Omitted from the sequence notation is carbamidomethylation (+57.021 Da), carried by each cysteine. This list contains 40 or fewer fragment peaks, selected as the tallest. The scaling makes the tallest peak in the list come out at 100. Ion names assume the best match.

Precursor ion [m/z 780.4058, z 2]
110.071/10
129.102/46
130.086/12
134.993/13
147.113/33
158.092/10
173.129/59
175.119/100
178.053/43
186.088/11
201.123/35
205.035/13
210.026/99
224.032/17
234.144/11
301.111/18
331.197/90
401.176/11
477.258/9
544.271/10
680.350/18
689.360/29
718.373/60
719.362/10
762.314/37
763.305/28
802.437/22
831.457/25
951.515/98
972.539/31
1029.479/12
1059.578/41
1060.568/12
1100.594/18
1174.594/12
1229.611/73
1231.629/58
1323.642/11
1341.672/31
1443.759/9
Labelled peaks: 129.102 [y1-H2O+]; 130.086 [y1-NH3+]; 147.113 [y1+]; 158.092 [internal QG-CO]; 173.129 [a2+]; 186.088 [internal QG]; 201.123 [b2+]; 234.144 [y2+]; 301.111 [internal QGD]; 331.197 [y3+]; 680.350 [y13++]; 689.360 [y6+]; 802.437 [y7+]; 972.539 [y9+]; 1059.578 [y10+]; 1174.594 [y11+]; 1229.611 [b12+]; 1231.629 [y12+]; 1341.672 [y13-H2O+]
Top candidate: SLQGDSGLISRDPSK 99%
PTMs: none
Mass error: +1.2 ppm
Matched intensity: 50%
Bond coverage: 10 of 14
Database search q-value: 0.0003
Measured neutral mass: 1558.797 Da
Residues whose order the peaks leave open: S1-L2, G7-L8, S10-D12

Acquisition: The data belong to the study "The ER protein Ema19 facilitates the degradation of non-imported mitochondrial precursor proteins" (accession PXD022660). Species listed for the study: Chlamydomonas reinhardtii and Saccharomyces cerevisiae. Protease used: trypsin. Spectra were acquired on Q Exactive HF. Multiply charged fragments may be listed at their singly charged m/z, since the data were charge-deconvoluted.